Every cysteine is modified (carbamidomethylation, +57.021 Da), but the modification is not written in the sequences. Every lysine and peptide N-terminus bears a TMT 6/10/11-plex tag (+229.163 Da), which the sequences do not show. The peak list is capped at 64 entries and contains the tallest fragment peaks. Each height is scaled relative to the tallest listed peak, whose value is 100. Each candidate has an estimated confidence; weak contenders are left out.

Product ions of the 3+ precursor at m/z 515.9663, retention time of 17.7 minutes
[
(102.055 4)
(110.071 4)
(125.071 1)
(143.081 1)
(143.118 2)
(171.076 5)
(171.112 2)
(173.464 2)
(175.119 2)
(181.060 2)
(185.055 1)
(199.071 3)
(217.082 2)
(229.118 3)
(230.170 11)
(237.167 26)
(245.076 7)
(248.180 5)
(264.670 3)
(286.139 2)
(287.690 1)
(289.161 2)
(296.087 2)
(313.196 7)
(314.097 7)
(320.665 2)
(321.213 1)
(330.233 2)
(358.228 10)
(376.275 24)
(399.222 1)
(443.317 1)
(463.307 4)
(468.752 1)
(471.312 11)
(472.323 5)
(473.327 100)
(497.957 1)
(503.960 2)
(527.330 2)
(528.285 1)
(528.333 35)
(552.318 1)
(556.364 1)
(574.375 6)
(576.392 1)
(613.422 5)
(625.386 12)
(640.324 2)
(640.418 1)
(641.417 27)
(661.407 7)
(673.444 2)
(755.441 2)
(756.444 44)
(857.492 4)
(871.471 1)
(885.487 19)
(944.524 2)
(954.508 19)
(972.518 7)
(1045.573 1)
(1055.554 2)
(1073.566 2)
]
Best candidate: QLGLDESTPK
How sure: 0.99
Monoisotopic mass: 1544.8816 Da
Error: -2.9 ppm
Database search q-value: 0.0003
Observed mass: 1544.877 Da
What each peak is:
imm E	102.055
internal LG-28	143.118
internal LG	171.112
internal ES-18	199.071
internal ES	217.082
internal LD	229.118
whole tag	230.170
y2^2+	237.167
internal DE	245.076
internal GLD	286.139
y3^2+	287.690
a1	330.233
b1	358.228
y1	376.275
internal LGLD	399.222
a2	443.317
b2	471.312
y2	473.327
b3	528.333
y3-18	556.364
y3	574.375
a4	613.422
b4	641.417
y4	661.407
b5	756.444
a6	857.492
b6	885.487
a7	944.524
b7-18	954.508
b7	972.518
a8	1045.573
b8-18	1055.554
b8	1073.566

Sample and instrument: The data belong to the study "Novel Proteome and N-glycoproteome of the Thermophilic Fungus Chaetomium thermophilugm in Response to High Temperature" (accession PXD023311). Sample origin: Thermochaetoides thermophila. Sample conditions: strain: CGMCC 3.17990; material: mycelium; medium: CCM medium; time: 3 days growth; temperature: 30, 50 and 55 °C mixed in one TMT set; fraction: 13. The peptides result from digestion with trypsin. Data were collected with HCD fragmentation on Q Exactive Plus.